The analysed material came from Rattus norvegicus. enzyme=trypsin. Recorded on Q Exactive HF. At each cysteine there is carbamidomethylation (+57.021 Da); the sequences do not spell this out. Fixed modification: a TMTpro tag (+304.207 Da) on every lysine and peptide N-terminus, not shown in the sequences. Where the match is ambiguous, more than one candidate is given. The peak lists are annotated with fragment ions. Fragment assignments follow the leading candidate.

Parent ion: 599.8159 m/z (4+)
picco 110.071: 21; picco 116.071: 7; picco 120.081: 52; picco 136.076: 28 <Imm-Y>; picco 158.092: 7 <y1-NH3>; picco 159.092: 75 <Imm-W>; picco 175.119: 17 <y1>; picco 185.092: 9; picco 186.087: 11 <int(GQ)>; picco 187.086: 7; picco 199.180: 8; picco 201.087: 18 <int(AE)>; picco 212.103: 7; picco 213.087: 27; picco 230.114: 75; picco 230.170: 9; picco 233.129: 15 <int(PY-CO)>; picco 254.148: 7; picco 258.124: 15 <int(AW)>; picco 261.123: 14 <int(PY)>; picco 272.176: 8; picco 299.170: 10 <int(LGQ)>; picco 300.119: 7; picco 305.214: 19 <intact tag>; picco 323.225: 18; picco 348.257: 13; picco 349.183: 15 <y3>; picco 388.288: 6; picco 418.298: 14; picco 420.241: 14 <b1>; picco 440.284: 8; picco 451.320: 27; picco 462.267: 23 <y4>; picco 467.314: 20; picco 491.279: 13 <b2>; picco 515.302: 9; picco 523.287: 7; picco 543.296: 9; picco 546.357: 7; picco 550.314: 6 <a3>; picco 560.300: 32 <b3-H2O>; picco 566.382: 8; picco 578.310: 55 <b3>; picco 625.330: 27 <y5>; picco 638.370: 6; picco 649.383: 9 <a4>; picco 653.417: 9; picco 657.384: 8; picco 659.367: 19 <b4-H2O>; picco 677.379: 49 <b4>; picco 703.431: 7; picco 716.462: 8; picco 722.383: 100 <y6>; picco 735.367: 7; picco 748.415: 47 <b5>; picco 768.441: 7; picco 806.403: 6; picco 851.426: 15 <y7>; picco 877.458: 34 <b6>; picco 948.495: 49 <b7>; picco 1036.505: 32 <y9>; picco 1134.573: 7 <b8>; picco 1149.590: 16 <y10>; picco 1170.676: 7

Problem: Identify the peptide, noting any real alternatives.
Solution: DASVAEAWLLGQEPYLSSR
Confidence: firm
Lower-ranked matches: nothing close

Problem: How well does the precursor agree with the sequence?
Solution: Using the theoretical m/z of 599.8159, one obtains an error of 0.0 ppm.

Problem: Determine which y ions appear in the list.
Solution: y1, y3, y4, y5, y6, y7, y9 and y10.